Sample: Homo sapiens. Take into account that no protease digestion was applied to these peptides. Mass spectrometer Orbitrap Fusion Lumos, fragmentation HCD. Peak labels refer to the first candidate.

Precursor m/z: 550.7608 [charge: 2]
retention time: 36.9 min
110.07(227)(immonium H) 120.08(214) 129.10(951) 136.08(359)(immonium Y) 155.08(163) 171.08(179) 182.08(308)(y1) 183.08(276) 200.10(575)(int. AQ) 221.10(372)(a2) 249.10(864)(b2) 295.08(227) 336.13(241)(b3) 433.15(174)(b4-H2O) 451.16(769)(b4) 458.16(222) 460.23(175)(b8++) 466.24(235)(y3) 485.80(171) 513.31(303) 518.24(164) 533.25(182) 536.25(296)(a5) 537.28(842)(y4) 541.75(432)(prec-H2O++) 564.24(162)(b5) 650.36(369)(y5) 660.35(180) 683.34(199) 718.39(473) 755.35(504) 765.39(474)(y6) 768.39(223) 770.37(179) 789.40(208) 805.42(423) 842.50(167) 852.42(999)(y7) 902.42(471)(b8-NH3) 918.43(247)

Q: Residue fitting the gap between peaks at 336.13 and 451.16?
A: The gap comes to 115.03. The residue that fits is aspartate (D), residue mass 115.03.

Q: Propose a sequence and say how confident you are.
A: [-17.0265]-QHSDIAQRY
Assignment confidence: very strong
Also possible: none

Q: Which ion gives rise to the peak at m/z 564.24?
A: m/z 564.24, ion b5, the first 5 residues (QHSDI), charge 1+.

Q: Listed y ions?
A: y1, y3, y4, y5, y6 and y7.

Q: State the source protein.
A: Endoplasmic reticulum resident protein 44 (ERP44, Q9BS26), residues 94 to 102.

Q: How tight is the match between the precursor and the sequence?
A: From the calculated m/z, 550.7596, an error of +2.2 ppm follows.